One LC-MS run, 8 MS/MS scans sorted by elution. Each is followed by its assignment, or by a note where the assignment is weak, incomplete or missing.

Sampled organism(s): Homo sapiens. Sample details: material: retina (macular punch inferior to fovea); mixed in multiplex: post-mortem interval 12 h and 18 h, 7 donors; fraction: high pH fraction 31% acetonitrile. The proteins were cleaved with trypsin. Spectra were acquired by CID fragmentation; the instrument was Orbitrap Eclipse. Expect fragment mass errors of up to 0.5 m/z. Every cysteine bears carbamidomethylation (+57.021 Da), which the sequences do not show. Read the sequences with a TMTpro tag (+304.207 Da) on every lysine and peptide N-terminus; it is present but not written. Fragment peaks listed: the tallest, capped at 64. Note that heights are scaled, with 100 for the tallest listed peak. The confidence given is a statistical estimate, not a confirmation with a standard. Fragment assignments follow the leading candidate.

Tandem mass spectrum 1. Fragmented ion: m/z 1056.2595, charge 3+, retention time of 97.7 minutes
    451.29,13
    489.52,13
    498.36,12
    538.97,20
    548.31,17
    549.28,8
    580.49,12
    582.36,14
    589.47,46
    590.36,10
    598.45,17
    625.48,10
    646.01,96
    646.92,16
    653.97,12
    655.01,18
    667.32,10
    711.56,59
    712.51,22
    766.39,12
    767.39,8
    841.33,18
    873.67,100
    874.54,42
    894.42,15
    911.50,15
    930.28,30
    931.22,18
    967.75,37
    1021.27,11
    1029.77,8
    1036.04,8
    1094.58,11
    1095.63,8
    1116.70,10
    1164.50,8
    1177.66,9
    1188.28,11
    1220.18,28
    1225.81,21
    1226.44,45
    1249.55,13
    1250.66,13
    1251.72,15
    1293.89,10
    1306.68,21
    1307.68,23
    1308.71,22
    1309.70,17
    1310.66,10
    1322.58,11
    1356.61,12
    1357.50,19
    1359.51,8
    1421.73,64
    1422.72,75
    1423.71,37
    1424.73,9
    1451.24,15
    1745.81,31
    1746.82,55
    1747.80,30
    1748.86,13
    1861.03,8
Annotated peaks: [(451.29, "y1 +K"), (582.36, "y2 +M"), (1249.55, "y9"), (625.48, "y9++"), (1306.68, "y10 +G"), (653.97, "y10++"), (1745.81, "y15"), (873.67, "y15++"), (930.28, "y16++ +I"), (1307.68, "y24++"), (667.32, "b4"), (766.39, "b5 +V"), (894.42, "b6 +Q"), (498.36, "b7++ +T"), (1094.58, "b8 +V"), (598.45, "b9++ +T"), (1421.73, "b11 +LI"), (711.56, "b11++"), (1861.03, "b16"), (1177.66, "b9-H2O"), (1095.63, "b8 iso1")]
Ranked matches:
1. FTGGVQTVTLIPGDGIGPEISAAVMK (prob. 0.90)
Mods: only the fixed ones | Intensity explained: 34% | Taxon: Homo sapiens | Precursor neutral mass: 3165.757 Da

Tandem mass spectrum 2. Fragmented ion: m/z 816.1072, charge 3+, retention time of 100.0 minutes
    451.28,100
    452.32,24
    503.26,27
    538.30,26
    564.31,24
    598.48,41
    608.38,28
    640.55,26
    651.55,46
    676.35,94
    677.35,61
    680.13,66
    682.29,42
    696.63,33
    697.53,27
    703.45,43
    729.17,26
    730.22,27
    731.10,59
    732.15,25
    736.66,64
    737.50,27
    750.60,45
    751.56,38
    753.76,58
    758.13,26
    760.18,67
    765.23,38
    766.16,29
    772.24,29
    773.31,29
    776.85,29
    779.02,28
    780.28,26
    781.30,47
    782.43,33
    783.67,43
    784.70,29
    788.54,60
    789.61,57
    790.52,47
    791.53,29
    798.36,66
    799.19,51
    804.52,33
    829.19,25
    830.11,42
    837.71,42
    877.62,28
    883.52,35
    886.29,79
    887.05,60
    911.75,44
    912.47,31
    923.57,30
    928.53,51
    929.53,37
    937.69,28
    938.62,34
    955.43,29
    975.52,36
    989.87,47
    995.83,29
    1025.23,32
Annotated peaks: [(676.35, "y6"), (975.52, "y9 +GEL"), (760.18, "y14++"), (928.53, "b5"), (680.13, "b9++"), (736.66, "b10++ +L"), (765.23, "b11++ +G"), (886.29, "b13++ +EL"), (929.53, "b5 iso1")]
Ranked matches:
1. SPYLYPLYGLGELPQ(+0.98)GFAR (prob. 0.45)
Precursor neutral mass: 2445.300 Da

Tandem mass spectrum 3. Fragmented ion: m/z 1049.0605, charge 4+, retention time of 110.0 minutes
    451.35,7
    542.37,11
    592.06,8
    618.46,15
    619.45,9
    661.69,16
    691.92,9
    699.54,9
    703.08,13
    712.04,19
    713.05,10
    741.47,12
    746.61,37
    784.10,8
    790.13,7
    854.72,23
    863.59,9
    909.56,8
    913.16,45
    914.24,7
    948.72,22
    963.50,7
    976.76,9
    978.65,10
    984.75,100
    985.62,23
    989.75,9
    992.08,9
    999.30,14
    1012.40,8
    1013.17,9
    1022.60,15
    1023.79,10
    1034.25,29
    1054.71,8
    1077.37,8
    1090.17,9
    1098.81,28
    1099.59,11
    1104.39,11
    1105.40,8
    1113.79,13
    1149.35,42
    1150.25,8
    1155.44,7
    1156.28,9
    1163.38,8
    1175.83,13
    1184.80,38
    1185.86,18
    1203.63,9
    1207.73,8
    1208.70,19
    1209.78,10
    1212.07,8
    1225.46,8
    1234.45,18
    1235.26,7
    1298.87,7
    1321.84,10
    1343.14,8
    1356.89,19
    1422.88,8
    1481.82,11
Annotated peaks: [(451.35, "y1 +K"), (863.59, "y5"), (984.75, "y14++"), (1034.25, "y15++ +V"), (1098.81, "y16++ +E"), (1149.35, "y17++ +T"), (1184.80, "y18++ +A"), (1234.45, "y19++ +V"), (1298.87, "y20++ +E"), (1163.38, "y29+++"), (618.46, "b3 +LTV"), (909.56, "b6 +SGF"), (1022.60, "b7 +L"), (1208.70, "b9 +GE"), (1321.84, "b10 +L"), (1422.88, "b11 +T"), (913.16, "b15++"), (948.72, "b16++ +A"), (999.30, "b17++ +T"), (1054.71, "b18-H2O++"), (1481.82, "a12"), (1023.79, "b7 iso1"), (1209.78, "b9 iso1")]
Ranked matches:
1. LTVSGFLGELTSSEVATEVPFRLMHPQ(+0.98)PEDPAK as its M+1 isotope (prob. 0.85)
Mods: deamidation on Q27 | Intensity explained: 51% | Taxon: Homo sapiens | Precursor neutral mass: 4192.213 Da (M+1 peak)

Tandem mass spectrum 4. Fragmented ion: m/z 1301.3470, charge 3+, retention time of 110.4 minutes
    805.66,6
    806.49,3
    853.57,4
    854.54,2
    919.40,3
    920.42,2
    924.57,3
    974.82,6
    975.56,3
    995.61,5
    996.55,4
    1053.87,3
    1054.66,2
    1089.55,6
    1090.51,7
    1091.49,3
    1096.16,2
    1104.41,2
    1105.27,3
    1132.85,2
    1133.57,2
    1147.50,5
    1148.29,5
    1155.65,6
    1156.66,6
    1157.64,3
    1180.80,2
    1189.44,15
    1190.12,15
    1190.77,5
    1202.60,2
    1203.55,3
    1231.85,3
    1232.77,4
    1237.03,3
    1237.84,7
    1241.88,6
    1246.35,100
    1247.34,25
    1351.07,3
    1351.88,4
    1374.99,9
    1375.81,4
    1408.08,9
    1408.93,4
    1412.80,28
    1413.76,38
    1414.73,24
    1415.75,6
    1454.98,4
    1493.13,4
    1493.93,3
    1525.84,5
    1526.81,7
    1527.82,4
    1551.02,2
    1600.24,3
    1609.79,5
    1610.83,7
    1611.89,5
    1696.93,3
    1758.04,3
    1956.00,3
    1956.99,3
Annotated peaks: [(919.40, "y7"), (1089.55, "y9 +GI"), (1202.60, "y10 +L"), (1412.80, "y12 +PL"), (1525.84, "y13 +I"), (853.57, "b5"), (924.57, "b6 +A"), (995.61, "b7 +A"), (1155.65, "b8 +C"), (1609.79, "b12"), (1132.85, "b19++"), (1189.44, "b20++ +L"), (854.54, "b5 iso1"), (920.42, "y7 iso1"), (996.55, "b7 iso1")]
Ranked matches:
1. GHLQIAACPNQDPLQGTTGLIPLLGIDVWEHAY (prob. 0.90)
Mods: only the fixed ones | Intensity explained: 19% | Taxon: Homo sapiens | Precursor neutral mass: 3901.019 Da

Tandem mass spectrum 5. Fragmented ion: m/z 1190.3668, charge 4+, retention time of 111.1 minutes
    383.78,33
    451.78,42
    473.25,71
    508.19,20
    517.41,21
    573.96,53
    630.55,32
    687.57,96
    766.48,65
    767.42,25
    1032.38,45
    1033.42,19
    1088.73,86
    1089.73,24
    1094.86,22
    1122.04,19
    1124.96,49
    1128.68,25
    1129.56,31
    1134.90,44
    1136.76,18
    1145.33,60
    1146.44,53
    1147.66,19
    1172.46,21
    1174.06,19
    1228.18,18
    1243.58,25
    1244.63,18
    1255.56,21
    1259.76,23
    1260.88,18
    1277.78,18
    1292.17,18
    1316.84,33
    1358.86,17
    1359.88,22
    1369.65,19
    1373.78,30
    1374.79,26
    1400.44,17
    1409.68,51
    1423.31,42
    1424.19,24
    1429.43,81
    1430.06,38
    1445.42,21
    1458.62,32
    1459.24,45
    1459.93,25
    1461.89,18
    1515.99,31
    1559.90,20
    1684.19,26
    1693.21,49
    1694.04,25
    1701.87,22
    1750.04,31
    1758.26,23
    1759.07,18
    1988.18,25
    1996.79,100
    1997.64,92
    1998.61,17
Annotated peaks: [(473.25, "y4"), (766.48, "y7 +PPV"), (383.78, "y7++"), (1129.56, "y10 +DM(+15.99)T"), (1243.58, "y11 +N"), (1693.21, "y31++"), (1750.04, "y32++ +N"), (517.41, "b6++"), (573.96, "b7++ +I"), (1259.76, "b8 +L"), (630.55, "b8++"), (1373.78, "b9 +N"), (687.57, "b9++"), (1032.38, "b15++"), (1088.73, "b16++ +I"), (1145.33, "b17++ +L"), (1359.88, "b21++"), (1409.68, "b22++ +V"), (1459.24, "b23++ +V"), (1515.99, "b24++ +N"), (1701.87, "b28++"), (1758.26, "b29++ +L"), (1996.79, "b33++"), (1400.44, "b22-H2O++"), (767.42, "y7 iso1"), (1244.63, "y11 iso1"), (1260.88, "b8 iso1"), (1374.79, "b9 iso1")]
Ranked matches:
1. THLYTLILNPDNSFEILVDQSVVNSGNLLNDM(+15.99)TPPVNPSR as its M+1 isotope (prob. 0.50)
2. THLYTLILNPDN(+0.98)SFEILVDQSVVNSGNLLNDM(+15.99)TPPVNPSR (prob. 0.15)
3. THLYTLILNPDNSFEILVDQ(+0.98)SVVNSGNLLNDM(+15.99)TPPVNPSR (prob. 0.10)
4. THLYTLILN(+0.98)PDNSFEILVDQSVVNSGNLLNDM(+15.99)TPPVNPSR (prob. 0.05)
Precursor neutral mass: 4757.438 Da (M+1 peak)

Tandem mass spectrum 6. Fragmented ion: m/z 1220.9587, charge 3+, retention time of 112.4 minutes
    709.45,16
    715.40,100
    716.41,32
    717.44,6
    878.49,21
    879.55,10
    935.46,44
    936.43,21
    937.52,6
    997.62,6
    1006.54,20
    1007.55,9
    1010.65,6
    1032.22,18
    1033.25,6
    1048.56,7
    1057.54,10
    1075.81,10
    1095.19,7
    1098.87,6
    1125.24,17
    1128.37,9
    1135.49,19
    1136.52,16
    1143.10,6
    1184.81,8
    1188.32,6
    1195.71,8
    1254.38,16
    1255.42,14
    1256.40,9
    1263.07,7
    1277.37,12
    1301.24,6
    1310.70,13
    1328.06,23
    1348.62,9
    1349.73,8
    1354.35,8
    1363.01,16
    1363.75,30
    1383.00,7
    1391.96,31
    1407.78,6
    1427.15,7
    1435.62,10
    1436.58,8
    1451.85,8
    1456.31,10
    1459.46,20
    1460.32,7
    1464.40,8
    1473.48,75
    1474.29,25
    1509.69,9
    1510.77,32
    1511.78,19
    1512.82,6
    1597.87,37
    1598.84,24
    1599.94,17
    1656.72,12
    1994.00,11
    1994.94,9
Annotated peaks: [(715.40, "y7"), (878.49, "y8 +Y"), (935.46, "y9 +G"), (1006.54, "y10 +A"), (1135.49, "y11 +E"), (1509.69, "y14 +CTI"), (1427.15, "y26++"), (1263.07, "b19++"), (1328.06, "b20++ +E"), (1391.96, "b22++ +AG"), (1473.48, "b23++ +Y"), (1656.72, "b27++"), (1254.38, "b19-H2O++"), (1464.40, "b23-H2O++"), (1363.01, "y25++ or b21++"), (716.41, "y7 iso1"), (879.55, "y8 iso1"), (1007.55, "y10 iso1"), (1136.52, "y11 iso1")]
Ranked matches:
1. LQ(+0.98)YPELFDSLSPEAVRCTIEAGYPGVLSSR as its M+1 isotope (prob. 0.80)
2. LQYPELFDSLSPEAVRCTIEAGYPGVLSSR as its M+2 isotope (prob. 0.05)
Deamidation and a 13C precursor both add about 1 Da.
Taxon: Homo sapiens | Precursor neutral mass: 3659.854 Da (M+1 peak)

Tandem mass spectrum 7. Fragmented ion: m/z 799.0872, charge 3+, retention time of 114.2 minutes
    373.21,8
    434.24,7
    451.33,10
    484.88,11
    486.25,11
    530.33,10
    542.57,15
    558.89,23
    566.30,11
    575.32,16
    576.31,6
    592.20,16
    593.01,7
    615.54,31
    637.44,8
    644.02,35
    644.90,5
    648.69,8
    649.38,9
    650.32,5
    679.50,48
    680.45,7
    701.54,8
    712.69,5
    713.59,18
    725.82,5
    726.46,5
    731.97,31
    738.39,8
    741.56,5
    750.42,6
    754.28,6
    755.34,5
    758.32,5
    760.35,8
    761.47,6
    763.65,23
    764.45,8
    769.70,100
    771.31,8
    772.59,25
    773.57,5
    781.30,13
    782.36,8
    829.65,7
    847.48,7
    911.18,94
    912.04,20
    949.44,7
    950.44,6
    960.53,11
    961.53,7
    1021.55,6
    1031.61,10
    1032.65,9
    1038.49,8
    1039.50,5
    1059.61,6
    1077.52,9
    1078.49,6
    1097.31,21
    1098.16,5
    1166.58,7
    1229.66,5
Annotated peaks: [(575.32, "y5"), (738.39, "y6 +Y"), (1038.49, "y8 +WN"), (1166.58, "y10 +GA"), (434.24, "b1 +E"), (701.54, "b4 +PLG"), (960.53, "b6 +VC"), (1059.61, "b7 +V"), (530.33, "b7++"), (558.89, "b8++ +G"), (1229.66, "b9 +I"), (615.54, "b9++"), (644.02, "b10++ +G"), (679.50, "b11++ +A"), (772.59, "b12++ +W"), (829.65, "b13++ +N"), (911.18, "b14++ +Y"), (1097.31, "b17++ +PFQ"), (1021.55, "y8-NH3"), (763.65, "b12-H2O++"), (1031.61, "a7"), (576.31, "y5 iso1"), (961.53, "b6 iso1"), (1039.50, "y8 iso1")]
Ranked matches:
1. EPLGVCVGIGAWNYPFQIA (prob. 0.90)
Mods: only the fixed ones | Intensity explained: 49% | Taxon: Homo sapiens | Precursor neutral mass: 2394.240 Da

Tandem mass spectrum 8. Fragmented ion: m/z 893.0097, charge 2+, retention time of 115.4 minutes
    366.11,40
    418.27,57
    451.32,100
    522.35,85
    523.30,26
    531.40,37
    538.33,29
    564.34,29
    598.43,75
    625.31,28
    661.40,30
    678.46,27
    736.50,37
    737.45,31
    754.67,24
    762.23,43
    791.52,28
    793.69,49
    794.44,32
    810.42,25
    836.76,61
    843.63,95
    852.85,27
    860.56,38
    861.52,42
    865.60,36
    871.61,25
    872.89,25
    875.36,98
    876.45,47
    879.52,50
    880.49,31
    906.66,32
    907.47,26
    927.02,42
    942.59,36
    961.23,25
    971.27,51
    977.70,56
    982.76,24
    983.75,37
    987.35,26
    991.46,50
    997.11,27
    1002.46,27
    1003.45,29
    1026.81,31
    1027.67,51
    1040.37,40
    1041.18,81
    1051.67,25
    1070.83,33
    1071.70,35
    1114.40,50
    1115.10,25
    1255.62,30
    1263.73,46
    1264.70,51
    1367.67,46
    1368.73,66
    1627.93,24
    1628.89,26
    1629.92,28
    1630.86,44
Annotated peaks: [(522.35, "y4"), (879.52, "y7 +EID"), (1367.67, "y11"), (418.27, "b1 +I"), (531.40, "b2 +I"), (678.46, "b3 +F"), (791.52, "b4 +I"), (906.66, "b5 +D"), (1263.73, "b8 +EID"), (661.40, "b3-NH3"), (523.30, "y4 iso1"), (880.49, "y7 iso1")]
Ranked matches:
1. IIFIDEIDSFLR (prob. 0.70)
Precursor neutral mass: 1784.005 Da